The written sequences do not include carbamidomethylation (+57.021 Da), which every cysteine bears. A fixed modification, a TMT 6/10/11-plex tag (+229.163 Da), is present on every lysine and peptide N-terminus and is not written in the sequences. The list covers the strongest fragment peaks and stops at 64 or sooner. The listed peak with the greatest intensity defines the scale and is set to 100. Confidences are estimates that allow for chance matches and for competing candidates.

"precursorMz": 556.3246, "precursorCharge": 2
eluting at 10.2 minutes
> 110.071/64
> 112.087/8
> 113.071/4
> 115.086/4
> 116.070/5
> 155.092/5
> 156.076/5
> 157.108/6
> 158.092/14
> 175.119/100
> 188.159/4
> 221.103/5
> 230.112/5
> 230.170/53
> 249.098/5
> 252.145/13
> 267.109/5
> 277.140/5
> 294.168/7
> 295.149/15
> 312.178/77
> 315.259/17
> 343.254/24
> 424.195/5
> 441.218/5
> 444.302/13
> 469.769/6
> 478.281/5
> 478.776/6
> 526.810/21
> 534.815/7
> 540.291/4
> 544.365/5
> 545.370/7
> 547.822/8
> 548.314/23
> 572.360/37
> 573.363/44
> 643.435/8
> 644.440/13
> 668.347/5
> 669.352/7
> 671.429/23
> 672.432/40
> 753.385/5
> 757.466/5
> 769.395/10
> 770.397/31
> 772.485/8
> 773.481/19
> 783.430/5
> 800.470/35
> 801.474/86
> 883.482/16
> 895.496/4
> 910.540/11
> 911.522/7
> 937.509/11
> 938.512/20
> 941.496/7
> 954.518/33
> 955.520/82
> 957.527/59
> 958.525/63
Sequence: LTQVEHR (confidence 99%)
Mods: only the fixed ones | Theoretical neutral mass: 1110.6348 Da | Cleavages seen: 6 of 6 | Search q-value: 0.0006 | Measured neutral mass: 1110.635 Da | Order not fixed by the main ion series: none
What each peak is:
> 110.071/64 H immonium
> 112.087/8 R-NH3 immonium
> 113.071/4 n/a
> 115.086/4 n/a
> 116.070/5 n/a
> 155.092/5 n/a
> 156.076/5 n/a
> 157.108/6 y(1)-H2O
> 158.092/14 y(1)-NH3
> 175.119/100 y(1)
> 188.159/4 n/a
> 221.103/5 n/a
> 230.112/5 n/a
> 230.170/53 tag ion
> 249.098/5 n/a
> 252.145/13 n/a
> 267.109/5 n/a
> 277.140/5 n/a
> 294.168/7 y(2)-H2O
> 295.149/15 y(2)-NH3
> 312.178/77 y(2)
> 315.259/17 a(1)
> 343.254/24 b(1)
> 424.195/5 y(3)-NH3
> 441.218/5 y(3)
> 444.302/13 b(2)
> 469.769/6 n/a
> 478.281/5 n/a
> 478.776/6 n/a
> 526.810/21 n/a
> 534.815/7 n/a
> 540.291/4 y(4)
> 544.365/5 a(3)
> 545.370/7 n/a
> 547.822/8 n/a
> 548.314/23 n/a
> 572.360/37 b(3)
> 573.363/44 n/a
> 643.435/8 a(4)
> 644.440/13 n/a
> 668.347/5 y(5)
> 669.352/7 n/a
> 671.429/23 b(4)
> 672.432/40 n/a
> 753.385/5 n/a
> 757.466/5 n/a
> 769.395/10 y(6)
> 770.397/31 n/a
> 772.485/8 n/a
> 773.481/19 n/a
> 783.430/5 n/a
> 800.470/35 b(5)
> 801.474/86 n/a
> 883.482/16 n/a
> 895.496/4 n/a
> 910.540/11 n/a
> 911.522/7 n/a
> 937.509/11 n/a
> 938.512/20 n/a
> 941.496/7 n/a
> 954.518/33 n/a
> 955.520/82 n/a
> 957.527/59 n/a
> 958.525/63 n/a

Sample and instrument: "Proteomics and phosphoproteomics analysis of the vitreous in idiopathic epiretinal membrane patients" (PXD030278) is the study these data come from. Species: Homo sapiens. Sample details: material: vitreous humor. The proteins were cleaved with trypsin. MS2 spectra: HCD, acquired on Orbitrap Exploris 480.